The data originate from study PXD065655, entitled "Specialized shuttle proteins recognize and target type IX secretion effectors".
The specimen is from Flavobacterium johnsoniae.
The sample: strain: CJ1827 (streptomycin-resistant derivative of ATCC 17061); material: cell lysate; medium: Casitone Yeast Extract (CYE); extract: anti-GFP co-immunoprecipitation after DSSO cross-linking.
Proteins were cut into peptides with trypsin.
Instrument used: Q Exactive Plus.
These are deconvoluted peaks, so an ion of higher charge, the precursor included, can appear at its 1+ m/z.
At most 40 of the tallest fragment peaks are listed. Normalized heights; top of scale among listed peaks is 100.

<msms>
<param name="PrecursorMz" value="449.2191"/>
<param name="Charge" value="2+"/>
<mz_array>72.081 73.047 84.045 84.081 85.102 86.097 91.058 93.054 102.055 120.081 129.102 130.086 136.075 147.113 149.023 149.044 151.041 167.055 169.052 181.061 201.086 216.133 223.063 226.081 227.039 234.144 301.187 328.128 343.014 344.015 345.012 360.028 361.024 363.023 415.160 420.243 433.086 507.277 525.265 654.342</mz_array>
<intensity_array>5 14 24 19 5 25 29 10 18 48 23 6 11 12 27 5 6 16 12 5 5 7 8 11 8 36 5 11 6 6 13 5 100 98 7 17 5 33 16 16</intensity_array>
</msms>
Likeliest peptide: ENFSSVSK
Reliability: confident
Mods: none
Elemental formula: C38H60N10O15
Theoretical neutral mass: 896.4240 Da
Precursor error: -0.3 ppm
Matched intensity: 37%
Bond coverage: 5 of 7
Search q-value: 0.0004
Protein: Alpha-N-arabinofuranosidase (SAMN05444388_11737, A0A1M5VFM2)
Position in protein: 409-416
Species: Flavobacterium johnsoniae
Stretches of unproven order: E1-N2, S5-V6
Fragment matches:
V immonium: 72.081
E-H2O immonium: 84.045
K-NH3 immonium: 84.081
a1: 102.055
F immonium: 120.081
y1-H2O: 129.102
y1-NH3: 130.086
y1: 147.113
y2-H2O: 216.133
b2-H2O: 226.081
y2: 234.144
y4: 420.243
y5: 507.277
y6: 654.342